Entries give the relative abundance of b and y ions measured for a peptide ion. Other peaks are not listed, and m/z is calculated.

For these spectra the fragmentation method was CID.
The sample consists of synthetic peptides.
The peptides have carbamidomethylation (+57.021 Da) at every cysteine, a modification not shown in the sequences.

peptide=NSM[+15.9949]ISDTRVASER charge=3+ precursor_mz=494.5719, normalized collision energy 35
175.1190   16 y1
196.1004   1 y3^2
202.0822   27 b2
281.1532   4 y5^2
304.1616   2 y2
349.1176   68 b3
359.2037   11 y6^2
391.1936   17 y3
409.7276   999 y7^2
461.2084   17 b8^2
462.2017   115 b4
462.2307   115 y4
467.2411   181 y8^2
510.7426   285 b9^2
510.7571   285 y9^2
546.2611   147 b10^2
549.2337   10 b5
561.2991   20 y5
567.2991   293 y10^2
640.8168   248 y11^2
654.2985   3 b12^2
664.2607   84 b6
684.3328   56 y12^2
717.4002   2 y6
765.3083   1 b7
818.4479   3 y7
921.4095   1 b8

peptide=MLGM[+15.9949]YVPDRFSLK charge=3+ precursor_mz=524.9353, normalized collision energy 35
174.1181   1 y3^2
245.1318   56 b2
260.1969   4 y2
302.1533   7 b3
325.7029   9 y5^2
347.2289   2 y3
383.2163   1 y6^2
431.7427   39 y7^2
449.1887   9 b4
494.2973   5 y4
540.2543   8 b9^2
562.8086   20 y9^2
612.2520   4 b5
613.7885   2 b10^2
636.3263   28 y10^2
650.3984   20 y5
657.3045   10 b11^2
664.8370   999 y11^2
711.3204   7 b6
713.8465   5 b12^2
721.3790   290 y12^2
765.4254   1 y6
808.3732   1 b7
862.4781   13 y7
923.4001   1 b8
961.5466   1 y8
1079.5012   1 b9
1124.6099   1 y9
1313.6017   1 b11

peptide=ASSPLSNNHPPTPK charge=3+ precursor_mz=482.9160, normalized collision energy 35
147.1128   23 y1
159.0764   65 b2
173.1103   17 y3^2
244.1656   26 y2
246.1084   38 b3
270.1630   20 y5^2
338.6925   25 y6^2
343.1612   7 b4
345.2133   24 y3
395.7140   35 y7^2
442.2660   44 y4
452.7354   42 y8^2
454.7147   91 b9^2
456.2453   103 b5
496.2514   43 y9^2
503.2411   30 b10^2
539.3188   103 y5
543.2773   13 b6
551.7675   32 b11^2
552.7935   42 y10^2
601.3198   632 y11^2
602.2913   477 b12^2
644.8359   999 y12^2
657.3203   14 b7
688.3519   85 y13^2
771.3632   5 b8
790.4206   27 y7
908.4221   1 b9
991.4955   1 y9

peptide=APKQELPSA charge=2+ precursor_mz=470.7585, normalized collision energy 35
169.0972   14 b2
177.0870   33 y2
213.1290   1 b4^2
274.1397   738 y3
297.1921   12 b3
334.1923   10 b6^2
382.7187   137 b7^2
387.2238   91 y4
425.2507   40 b4
426.2347   298 b8^2
435.2400   266 y8^2
516.2664   3 y5
554.2933   101 b5
644.3250   12 y6
667.3774   999 b6
764.4301   8 b7
772.4199   60 y7
851.4622   7 b8
869.4727   7 y8

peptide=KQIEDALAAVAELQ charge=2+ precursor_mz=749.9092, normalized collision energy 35
257.1608   4 b2
260.1605   164 y2
370.2449   19 b3
389.2031   42 y3
399.7214   2 b7^2
435.2400   4 b8^2
460.2402   348 y4
470.7585   36 b9^2
499.2875   36 b4
520.2928   103 b10^2
555.8113   171 b11^2
559.3086   355 y5
614.3144   56 b5
620.3326   352 b12^2
630.3457   260 y6
676.8746   266 b13^2
685.3515   97 b6
701.3828   187 y7
798.4356   299 b7
814.4669   60 y8
869.4727   390 b8
885.5040   29 y9
940.5098   648 b9
1000.5309   18 y10
1039.5782   999 b10
1110.6154   236 b11
1129.5735   24 y11
1239.6580   343 b12
1242.6576   12 y12
1352.7421   290 b13
1370.7162   1 y13

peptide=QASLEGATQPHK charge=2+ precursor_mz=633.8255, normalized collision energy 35
200.1030   67 b2
284.1717   56 y2
287.1350   36 b3
341.1876   15 y6^2
381.2245   584 y3
400.2191   71 b4
434.2196   41 y8^2
509.2831   117 y4
529.2617   161 b5
534.2776   311 y10^2
560.7727   236 b11^2
569.7962   305 y11^2
586.2831   47 b6
610.3307   472 y5
657.3203   41 b7
681.3679   124 y6
738.3893   999 y7
758.3679   59 b8
867.4319   495 y8
886.4265   191 b9
980.5160   155 y9
983.4792   20 b10
1067.5480   337 y10
1120.5382   134 b11
1138.5851   24 y11

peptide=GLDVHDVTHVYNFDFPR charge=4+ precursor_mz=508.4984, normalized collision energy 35
171.1128   28 b2
175.1190   8 y1
210.1237   41 y3^2
261.6372   1 b5^2
267.6372   26 y4^2
272.1717   145 y2
286.1397   7 b3
319.1506   1 b6^2
325.4945   1 b9^3
341.1714   53 y5^2
358.5173   3 b10^3
368.6848   3 b7^2
385.2082   3 b4
398.1928   1 y6^2
412.8718   2 b11^3
419.2087   443 b8^2
419.2401   443 y3
432.5438   1 y10^3
450.8861   35 b12^3
465.5666   4 y11^3
487.7382   10 b9^2
499.9089   142 b13^3
522.2671   1 b5
529.2587   13 y8^2
534.2671   347 y4
537.2723   14 b10^2
549.5952   4 y13^3
582.6180   24 y14^3
597.7881   3 y9^2
618.8040   26 b11^2
619.6249   29 b16^3
620.9603   333 y15^3
637.2940   3 b6
648.3120   5 y10^2
675.8255   999 b12^2
681.3355   9 y5
697.8462   2 y11^2
736.3624   4 b7
749.3597   229 b13^2
755.3597   3 y12^2
795.3784   2 y6
806.8732   242 b14^2
823.8892   2 y13^2
837.4101   1 b8
880.4073   14 b15^2
958.4418   1 y7
974.4690   1 b9
1073.5375   1 b10
1236.6007   1 b11

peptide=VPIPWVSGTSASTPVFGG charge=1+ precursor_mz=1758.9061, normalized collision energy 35
577.2980   33 y6
593.3446   48 b5
692.4130   89 b6
735.3672   12 y8
779.4450   22 b7
822.3992   12 y9
836.4665   34 b8
923.4469   22 y10
937.5142   29 b9
980.4683   36 y11
1024.5463   39 b10
1067.5004   139 y12
1095.5834   235 b11
1166.5688   126 y13
1182.6154   71 b12
1283.6631   357 b13
1352.6481   23 y14
1380.7158   36 b14
1449.7009   999 y15
1479.7842   262 b15
1562.7849   55 y16
1626.8527   331 b16
1659.8376   50 y17
1683.8740   115 b17

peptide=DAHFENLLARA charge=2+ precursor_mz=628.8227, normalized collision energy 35
187.0713   14 b2
246.1561   29 y2
272.1843   10 y5^2
317.1932   63 y3
324.1302   174 b3
329.2057   12 y6^2
414.1878   30 b7^2
430.2773   96 y4
467.2613   17 y8^2
471.1987   96 b4
506.2484   30 b9^2
535.7907   999 y9^2
543.3613   71 y5
571.3093   376 y10^2
584.2989   317 b10^2
600.2413   341 b5
657.4042   201 y6
714.2842   40 b6
786.4468   392 y7
827.3682   70 b7
933.5153   548 y8
940.4523   60 b8
1011.4894   32 b9
1070.5741   34 y9
1141.6113   1 y10
1167.5906   1 b10

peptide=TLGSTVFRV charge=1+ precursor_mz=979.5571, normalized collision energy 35
359.1925   13 b4
421.2558   102 y3
460.2402   45 b5
520.3242   89 y4
559.3086   85 b6
621.3719   87 y5
706.3770   22 b7
708.4039   53 y6
765.4254   141 y7
862.4781   999 b8
878.5094   119 y8